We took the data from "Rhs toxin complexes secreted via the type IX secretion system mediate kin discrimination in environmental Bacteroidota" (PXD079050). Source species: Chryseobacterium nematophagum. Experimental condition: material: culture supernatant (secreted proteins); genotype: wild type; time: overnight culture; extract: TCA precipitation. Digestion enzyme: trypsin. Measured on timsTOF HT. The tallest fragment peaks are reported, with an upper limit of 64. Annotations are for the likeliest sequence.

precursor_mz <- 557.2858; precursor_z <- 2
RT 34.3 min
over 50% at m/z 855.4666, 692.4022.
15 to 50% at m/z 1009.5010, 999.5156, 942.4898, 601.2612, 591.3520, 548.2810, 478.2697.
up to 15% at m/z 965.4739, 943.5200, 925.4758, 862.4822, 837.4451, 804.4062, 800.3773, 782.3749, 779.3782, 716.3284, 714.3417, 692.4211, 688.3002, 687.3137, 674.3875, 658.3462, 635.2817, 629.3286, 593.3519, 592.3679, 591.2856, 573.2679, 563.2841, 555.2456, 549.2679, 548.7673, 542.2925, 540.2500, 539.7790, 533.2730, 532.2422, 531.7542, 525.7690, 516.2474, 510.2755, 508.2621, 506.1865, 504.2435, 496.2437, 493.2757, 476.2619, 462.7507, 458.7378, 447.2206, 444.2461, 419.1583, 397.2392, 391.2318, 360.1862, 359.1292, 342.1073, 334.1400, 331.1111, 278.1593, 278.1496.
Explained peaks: 278.15 y2+ | 391.23 y3+ | 462.75 y8-H2O++ | 478.27 y4+ | 506.19 b5-NH3+ | 548.28 prec-H2O++ | 548.77 prec-NH3++ | 591.35 y5+ | 674.39 y6-H2O+ | 692.40 y6+ | 837.45 y7-H2O+ | 855.47 y7+ | 925.48 y8-NH3+ | 942.49 y8+ | 999.52 y9+
Best match: NGSYTLSIMK - confident, 99%
PTMs: none; Error: +3.1 ppm; Cleavages seen: 8 of 9; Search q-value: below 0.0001; Neutral mass: 1112.557 Da; Residues whose order the peaks leave open: M9-K10